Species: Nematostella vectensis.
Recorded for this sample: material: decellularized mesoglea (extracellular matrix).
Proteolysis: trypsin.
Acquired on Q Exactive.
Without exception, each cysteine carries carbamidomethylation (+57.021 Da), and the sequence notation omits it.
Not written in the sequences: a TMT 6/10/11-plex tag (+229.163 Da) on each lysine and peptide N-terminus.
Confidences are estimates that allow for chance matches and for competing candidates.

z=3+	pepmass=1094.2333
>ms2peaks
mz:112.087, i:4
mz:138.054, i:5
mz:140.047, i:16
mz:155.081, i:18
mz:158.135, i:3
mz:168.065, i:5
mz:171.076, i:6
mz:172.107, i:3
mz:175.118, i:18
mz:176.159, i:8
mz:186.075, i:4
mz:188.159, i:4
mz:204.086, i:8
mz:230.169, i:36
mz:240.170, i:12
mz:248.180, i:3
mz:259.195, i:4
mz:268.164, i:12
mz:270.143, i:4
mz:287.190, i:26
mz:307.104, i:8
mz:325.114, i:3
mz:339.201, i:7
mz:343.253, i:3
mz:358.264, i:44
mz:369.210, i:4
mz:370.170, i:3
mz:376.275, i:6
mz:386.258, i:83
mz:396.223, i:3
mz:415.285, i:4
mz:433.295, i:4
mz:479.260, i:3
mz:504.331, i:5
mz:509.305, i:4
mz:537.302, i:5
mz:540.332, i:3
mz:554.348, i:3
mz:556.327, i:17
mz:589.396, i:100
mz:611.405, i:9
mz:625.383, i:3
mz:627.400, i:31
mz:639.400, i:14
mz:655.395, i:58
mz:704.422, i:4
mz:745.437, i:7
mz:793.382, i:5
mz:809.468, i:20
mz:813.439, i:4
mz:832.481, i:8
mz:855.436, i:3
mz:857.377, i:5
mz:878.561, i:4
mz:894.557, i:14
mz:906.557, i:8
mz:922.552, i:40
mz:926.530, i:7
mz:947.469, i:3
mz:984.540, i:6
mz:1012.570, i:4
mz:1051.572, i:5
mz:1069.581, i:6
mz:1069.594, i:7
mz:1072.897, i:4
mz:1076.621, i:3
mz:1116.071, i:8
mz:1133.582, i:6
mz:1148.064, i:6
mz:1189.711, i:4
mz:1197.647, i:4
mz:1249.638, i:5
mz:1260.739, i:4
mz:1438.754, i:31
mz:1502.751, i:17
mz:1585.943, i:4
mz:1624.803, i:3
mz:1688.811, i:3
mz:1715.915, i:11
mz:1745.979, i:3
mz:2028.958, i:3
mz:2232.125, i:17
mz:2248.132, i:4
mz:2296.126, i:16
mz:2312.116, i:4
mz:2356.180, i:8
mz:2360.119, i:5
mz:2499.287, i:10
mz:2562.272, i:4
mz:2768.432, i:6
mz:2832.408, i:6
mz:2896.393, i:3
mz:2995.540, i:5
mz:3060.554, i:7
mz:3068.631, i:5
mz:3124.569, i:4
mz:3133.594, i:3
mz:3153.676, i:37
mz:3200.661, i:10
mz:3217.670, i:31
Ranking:
  GVP(+15.99)GVPGIPGLAGM(+15.99)QGEP(+15.99)GAQGPM(+15.99)GADGKR (confidence 60%)
  GVP(+15.99)GVPGIPGLAGM(+15.99)QGEP(+15.99)GAQGP(+15.99)MGADGKR (confidence 10%)
The fragments leave the site open.
Precursor neutral mass: 3279.678 Da
Peak labels, taking the likeliest candidate:
112.087,imm(R-NH3)
155.081,int PG
171.076,int P(+15.99)G
175.118,y1
230.169,tag ion
259.195,a1
268.164,int PGI
270.143,int VP(+15.99)G
287.190,b1
339.201,int PGLA
358.264,a2
369.210,int VP(+15.99)GV
370.170,int P(+15.99)GAQ
386.258,b2
396.223,int PGLAG
415.285,int GK
537.302,int P(+15.99)GVPGI
556.327,b4
589.396,y3
627.400,a5
655.395,b5
704.422,y4
809.468,b7
832.481,y6
894.557,a8
922.552,b8
1012.570,y8-CH4SO
1069.594,y9-CH4SO
1072.897,parent-CH4SO^3
1076.621,b10
1133.582,y9
1189.711,b11
1197.647,y10-CH4SO
1260.739,b12
1438.754,y13-CH4SO
1502.751,y13
1688.811,y15
2562.272,y25-CH4SO